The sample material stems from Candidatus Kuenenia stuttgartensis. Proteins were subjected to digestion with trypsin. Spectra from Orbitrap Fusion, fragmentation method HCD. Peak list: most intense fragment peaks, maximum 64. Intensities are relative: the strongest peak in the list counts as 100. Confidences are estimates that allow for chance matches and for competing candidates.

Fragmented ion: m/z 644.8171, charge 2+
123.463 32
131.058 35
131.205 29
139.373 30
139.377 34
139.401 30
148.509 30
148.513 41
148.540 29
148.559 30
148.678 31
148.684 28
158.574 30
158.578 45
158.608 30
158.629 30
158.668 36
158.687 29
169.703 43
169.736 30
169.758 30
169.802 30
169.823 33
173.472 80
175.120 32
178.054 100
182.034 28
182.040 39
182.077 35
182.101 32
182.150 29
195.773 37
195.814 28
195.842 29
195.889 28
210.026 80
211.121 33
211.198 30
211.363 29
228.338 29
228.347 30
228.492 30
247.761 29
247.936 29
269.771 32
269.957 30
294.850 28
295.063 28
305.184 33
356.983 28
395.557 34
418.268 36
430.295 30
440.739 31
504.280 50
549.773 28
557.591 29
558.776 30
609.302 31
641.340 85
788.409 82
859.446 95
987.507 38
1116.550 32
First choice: ATEQAFHSIER
Reliability: firm
Other candidates: nothing close
Mass error: -0.9 ppm
Explained intensity: 21%
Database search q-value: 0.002
Protein match: Putative sorbitol dehydrogenase (gutB, Q1Q2R9)
Protein positions: 241-251
Cleavage: one end was not made by the enzyme
Residues whose order the peaks leave open: S8-E10
Ion assignments:
123.463 32 ?
131.058 35 ?
131.205 29 ?
139.373 30 ?
139.377 34 ?
139.401 30 ?
148.509 30 ?
148.513 41 ?
148.540 29 ?
148.559 30 ?
148.678 31 ?
148.684 28 ?
158.574 30 ?
158.578 45 ?
158.608 30 ?
158.629 30 ?
158.668 36 ?
158.687 29 ?
169.703 43 ?
169.736 30 ?
169.758 30 ?
169.802 30 ?
169.823 33 ?
173.472 80 ?
175.120 32 y1
178.054 100 ?
182.034 28 ?
182.040 39 ?
182.077 35 ?
182.101 32 ?
182.150 29 ?
195.773 37 ?
195.814 28 ?
195.842 29 ?
195.889 28 ?
210.026 80 ?
211.121 33 ?
211.198 30 ?
211.363 29 ?
228.338 29 ?
228.347 30 ?
228.492 30 ?
247.761 29 ?
247.936 29 ?
269.771 32 ?
269.957 30 ?
294.850 28 ?
295.063 28 ?
305.184 33 ?
356.983 28 ?
395.557 34 ?
418.268 36 ?
430.295 30 ?
440.739 31 ?
504.280 50 y4
549.773 28 y9-H2O++
557.591 29 ?
558.776 30 y9++
609.302 31 y10++
641.340 85 y5
788.409 82 y6
859.446 95 y7
987.507 38 y8
1116.550 32 y9